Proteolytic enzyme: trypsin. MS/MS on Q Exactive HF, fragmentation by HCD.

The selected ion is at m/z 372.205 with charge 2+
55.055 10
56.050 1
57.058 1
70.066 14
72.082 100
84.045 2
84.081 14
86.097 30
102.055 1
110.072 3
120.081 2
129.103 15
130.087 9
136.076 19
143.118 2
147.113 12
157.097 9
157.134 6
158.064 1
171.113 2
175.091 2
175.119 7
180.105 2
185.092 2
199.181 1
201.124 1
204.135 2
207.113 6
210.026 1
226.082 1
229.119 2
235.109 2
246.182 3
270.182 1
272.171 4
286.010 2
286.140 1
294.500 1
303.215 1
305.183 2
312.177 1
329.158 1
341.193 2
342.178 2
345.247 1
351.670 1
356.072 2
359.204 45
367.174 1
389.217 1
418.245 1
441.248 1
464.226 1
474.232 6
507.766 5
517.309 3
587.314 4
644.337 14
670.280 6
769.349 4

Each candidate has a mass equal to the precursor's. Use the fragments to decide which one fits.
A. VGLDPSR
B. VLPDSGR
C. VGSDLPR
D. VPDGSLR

VGLDPSR, option A. Per candidate, the matched b and y ions number 7 for A, 2 for B, 5 for C and 2 for D.

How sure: very high, 99%
Interpreted peaks: 175.12 (y1), 359.20 (y3), 474.23 (y4), 587.31 (y5), 644.34 (y6), 157.10 (b2), 270.18 (b3), 341.19 (y3-H2O), 342.18 (y3-NH3), 129.10 (a2), 143.12 (int. GL-CO), 171.11 (int. GL), 185.09 (int. PS), 201.12 (int. LD-CO), 229.12 (int. LD), 286.14 (int. GLD), 70.07 (imm(P)), 72.08 (imm(V)), 86.10 (imm(L/I))